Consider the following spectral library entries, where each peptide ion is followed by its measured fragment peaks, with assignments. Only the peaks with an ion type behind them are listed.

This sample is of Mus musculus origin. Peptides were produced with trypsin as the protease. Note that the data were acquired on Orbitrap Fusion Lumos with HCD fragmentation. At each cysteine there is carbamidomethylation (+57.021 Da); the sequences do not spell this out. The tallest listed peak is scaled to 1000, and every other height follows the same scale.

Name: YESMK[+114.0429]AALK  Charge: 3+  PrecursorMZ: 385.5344
[129.10, 288] y_1-H2O / [130.09, 219] y_1-NH3 / [136.08, 1000] imm(Y) /
[143.08, 131] int(AA) / [147.11, 344] y_1 / [189.09, 22] int(ES-CO) /
[191.08, 110] int(SM-CO) / [199.07, 26] int(ES-H2O) / [217.08, 19] int(ES) /
[219.08, 42] int(SM) / [242.19, 33] y_2-H2O / [260.20, 162] y_2 /
[265.12, 387] a_2 / [293.11, 188] b_2 / [331.23, 164] y_3 /
[362.13, 56] b_3-H2O / [380.15, 124] b_3 / [388.23, 21] y_6++ /
[402.27, 328] y_4 / [461.22, 29] int(SMK[+114.0429]) / [644.41, 92] y_5
Posterior probability: 99%

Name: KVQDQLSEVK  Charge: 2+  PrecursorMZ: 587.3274
[129.10, 1000] y_1-H2O / [130.09, 137] y_1-NH3 / [147.11, 352] y_1 /
[246.18, 392] y_2 / [456.23, 158] b_8-NH3++ / [471.26, 183] b_4 /
[578.81, 395] prec-NH3++ / [818.43, 217] y_7 / [928.48, 352] b_8 /
[929.47, 405] y_8-NH3 / [946.49, 524] y_8 / [1045.56, 399] y_9
Posterior probability: 99%

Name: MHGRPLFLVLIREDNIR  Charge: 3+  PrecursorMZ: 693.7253
[175.12, 547] y_1 / [269.11, 357] b_2 / [402.25, 510] y_3 /
[476.76, 181] b_8++ / [482.23, 168] b_4 / [517.27, 152] y_4 /
[646.32, 167] y_5 / [688.05, 665] prec-NH3+++ / [785.39, 262] y_6-NH3 /
[799.47, 546] y_13++ / [839.47, 1000] b_14++ / [896.48, 735] b_15++ /
[897.52, 952] y_15-NH3++ / [1011.55, 289] y_8-NH3
Posterior probability: 99%

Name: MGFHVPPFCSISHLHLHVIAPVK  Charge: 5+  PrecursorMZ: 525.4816
[342.16, 277] int(GFH) / [343.23, 325] y_3 / [382.24, 85] y_7++ /
[414.27, 199] y_4 / [441.23, 187] int(GFHV) / [445.20, 242] a_4 /
[473.20, 473] b_4 / [527.35, 212] y_5 / [544.27, 192] a_5 /
[563.86, 81] y_10++ / [570.98, 283] y_15+++ / [572.26, 375] b_5 /
[620.01, 86] y_16+++ / [626.42, 175] y_6 / [632.38, 91] y_11++ /
[652.36, 423] y_17+++ / [669.32, 130] b_6 / [675.91, 298] y_12++ /
[684.72, 1000] y_18+++ / [732.44, 99] y_13++ / [763.49, 137] y_7 /
[775.96, 275] y_14++ / [855.96, 421] y_15++ / [929.52, 85] y_16++ /
[978.03, 102] y_17++ / [1013.63, 116] y_9
Posterior probability: 99%

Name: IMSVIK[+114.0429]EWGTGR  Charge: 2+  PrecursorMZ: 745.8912
[159.11, 86] int(SV-CO) / [175.12, 57] y_1 / [187.11, 57] int(SV) /
[217.14, 545] a_2 / [219.08, 53] int(MS) / [232.14, 72] y_2 /
[245.13, 301] b_2 / [300.19, 74] int(SVI) / [314.15, 335] b_3-H2O /
[318.15, 73] int(MSV) / [332.16, 255] b_3 / [333.19, 78] y_3 /
[356.23, 34] int(IK[+114.0429]) / [372.19, 48] int(K[+114.0429]E) / [390.21, 393] y_4 /
[403.24, 80] a_4 / [413.22, 238] b_4-H2O / [431.23, 122] b_4 /
[474.24, 88] y_7++ / [485.27, 41] int(IK[+114.0429]E) / [530.78, 186] y_8++ /
[558.27, 45] y_5-H2O / [576.29, 468] y_5 / [580.31, 39] y_9++ /
[623.83, 60] y_10++ / [680.35, 37] y_11-H2O++ / [687.32, 49] y_6-H2O /
[705.33, 679] y_6 / [736.88, 54] prec-H2O++ / [786.45, 43] b_6 /
[929.46, 35] y_7-H2O / [930.45, 34] y_7-NH3 / [947.47, 1000] y_7 /
[1042.53, 32] y_8-H2O / [1043.53, 37] y_8-NH3 / [1060.54, 859] y_8 /
[1159.61, 229] y_9 / [1228.64, 33] y_10-H2O / [1229.63, 35] y_10-NH3 /
[1246.64, 848] y_10 / [1377.68, 114] y_11
Posterior probability: 99%